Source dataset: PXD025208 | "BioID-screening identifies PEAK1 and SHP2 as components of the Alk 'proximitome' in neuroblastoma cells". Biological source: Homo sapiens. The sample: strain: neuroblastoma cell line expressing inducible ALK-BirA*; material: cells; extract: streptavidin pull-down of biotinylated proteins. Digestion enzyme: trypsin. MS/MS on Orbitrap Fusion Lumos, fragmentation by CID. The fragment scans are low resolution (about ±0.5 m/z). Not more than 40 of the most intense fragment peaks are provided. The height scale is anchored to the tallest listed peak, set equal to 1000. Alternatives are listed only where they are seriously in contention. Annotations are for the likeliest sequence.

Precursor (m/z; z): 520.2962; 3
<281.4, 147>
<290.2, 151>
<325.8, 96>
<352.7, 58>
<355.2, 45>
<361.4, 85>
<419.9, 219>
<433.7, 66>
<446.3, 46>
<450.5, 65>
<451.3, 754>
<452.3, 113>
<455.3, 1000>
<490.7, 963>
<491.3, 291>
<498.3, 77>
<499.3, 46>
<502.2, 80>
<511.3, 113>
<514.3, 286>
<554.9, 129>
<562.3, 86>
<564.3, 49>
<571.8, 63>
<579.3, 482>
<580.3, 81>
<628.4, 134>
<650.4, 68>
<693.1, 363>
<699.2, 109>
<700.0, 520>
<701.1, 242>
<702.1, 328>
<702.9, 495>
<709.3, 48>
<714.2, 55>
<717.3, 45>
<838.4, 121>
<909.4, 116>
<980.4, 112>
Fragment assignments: 451.3 -> y1 +K(tmtpro), 579.3 -> y2 +Q, 290.2 -> y2^2, 650.4 -> y3 +A, 325.8 -> y3^2, 361.4 -> y4^2 +A, 562.3 -> b2 +(tmtpro)-EQ, 709.3 -> b3 +F, 355.2 -> b3^2, 838.4 -> b4 +E, 419.9 -> b4^2, 909.4 -> b5 +A, 455.3 -> b5^2, 980.4 -> b6 +A, 490.7 -> b6^2, 446.3 -> b5-H2O^2, 514.3 -> prec-H2O^3, 452.3 -> y1 isotope, 580.3 -> y2 isotope
Candidates, best first:
#1 (tmtpro)-EQFEAAQK(tmtpro) | 0.99
Monoisotopic mass: 1557.8648 Da | Error: +1.3 ppm | Matched intensity: 58% | Bond coverage: 6 of 7 | From protein: Disks large homolog 5 (DLG5, Q8TDM6) | Neutral mass: 1557.867 Da